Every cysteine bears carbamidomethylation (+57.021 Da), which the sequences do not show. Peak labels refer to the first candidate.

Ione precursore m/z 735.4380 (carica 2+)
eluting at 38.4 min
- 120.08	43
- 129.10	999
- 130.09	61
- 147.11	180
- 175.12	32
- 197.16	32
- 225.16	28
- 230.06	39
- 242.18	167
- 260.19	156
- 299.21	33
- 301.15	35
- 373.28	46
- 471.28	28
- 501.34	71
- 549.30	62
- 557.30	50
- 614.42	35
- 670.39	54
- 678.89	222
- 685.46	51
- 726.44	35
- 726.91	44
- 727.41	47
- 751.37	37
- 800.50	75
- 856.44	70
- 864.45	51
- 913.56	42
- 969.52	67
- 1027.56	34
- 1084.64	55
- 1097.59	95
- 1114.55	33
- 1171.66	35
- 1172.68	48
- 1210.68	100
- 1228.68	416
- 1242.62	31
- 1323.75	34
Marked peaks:
| m/z | ion |
|---|---|
| 129.10 | y1-H2O |
| 130.09 | y1-NH3 |
| 147.11 | y1 |
| 225.16 | b2-NH3 |
| 242.18 | b2 |
| 260.19 | y2 |
| 299.21 | b3 |
| 373.28 | y3 |
| 501.34 | y4 |
| 549.30 | b11++ |
| 557.30 | b6 |
| 614.42 | y5 |
| 670.39 | b7 |
| 678.89 | y13++ |
| 685.46 | y6 |
| 726.44 | precursor-H2O++ |
| 726.91 | precursor-NH3++ |
| 727.41 | precursor-NH3++ M+1 |
| 800.50 | y7 |
| 856.44 | b9 |
| 913.56 | y8 |
| 969.52 | b10 |
| 1084.64 | y10 |
| 1097.59 | b11 |
| 1171.66 | y11 |
| 1210.68 | b12 |
| 1228.68 | y12 |
| 1323.75 | b13 |
Likeliest peptide: LKGSGNLDAIQIIK 0.99
Modifications: none | Theoretical neutral mass: 1468.8613 Da | Share of listed intensity explained: 88% | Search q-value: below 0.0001 | Protein: T-complex protein 1 subunit beta (cct-2, P47207) | Position in protein: 184-197 | Protein's organism: Caenorhabditis elegans

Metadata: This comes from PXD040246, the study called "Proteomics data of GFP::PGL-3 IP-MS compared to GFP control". This sample is of Caenorhabditis elegans origin. Conditions of this sample: material: embryos; treatment: heat stress (26 °C); extract: GFP-Trap immunoprecipitation. Cleaved with trypsin. Measured on Orbitrap Exploris 480 (HCD).